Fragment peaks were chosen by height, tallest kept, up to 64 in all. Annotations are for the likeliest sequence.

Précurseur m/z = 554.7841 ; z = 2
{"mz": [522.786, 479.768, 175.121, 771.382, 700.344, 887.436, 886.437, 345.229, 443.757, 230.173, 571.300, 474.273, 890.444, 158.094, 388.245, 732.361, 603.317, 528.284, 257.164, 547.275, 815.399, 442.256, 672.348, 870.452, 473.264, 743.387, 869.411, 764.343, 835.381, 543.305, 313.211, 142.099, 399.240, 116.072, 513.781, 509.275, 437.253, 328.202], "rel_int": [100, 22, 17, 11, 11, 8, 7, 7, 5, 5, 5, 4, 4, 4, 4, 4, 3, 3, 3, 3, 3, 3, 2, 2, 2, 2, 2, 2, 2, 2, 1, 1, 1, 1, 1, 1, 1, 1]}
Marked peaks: y1 +R = 175.12 | y3 +AV = 345.23 | y4 +E = 474.27 | y5 +E = 603.32 | y6 +E = 732.36 | b4 = 764.34 | b5 +A = 835.38 | y1-NH3 = 158.09 | y2-NH3 = 257.16 | y3-NH3 = 328.20 | b2-CH4SO = 442.26 | b3-CH4SO = 571.30 | b4-CH4SO = 700.34 | b5-CH4SO = 771.38 | b6-CH4SO = 870.45 | precursor-CH4SO(2+) = 522.79 | intact tag = 230.17
Assignment: (tmt)-M(ox)EEEAVR
Match probability: 99%
PTMs: a TMT 6/10/11-plex tag on the N-terminus and oxidation on M1 | Formula: C42[13C]4H78N11[15N]O17S | Calculated monoisotopic mass: 1107.5433 Da | Matched intensity: 70% | Source protein: Cysteine desulfurase IscS (iscS, B8FQR1) | Protein positions: 257-263 | Taxon: Desulfitobacterium hafniense | Order not shown by the fragments: none

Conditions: Sample organism: Desulfitobacterium hafniense DCB-2. The enzyme used for digestion was trypsin. Fragmentation by HCD; spectra measured on Orbitrap Fusion Lumos.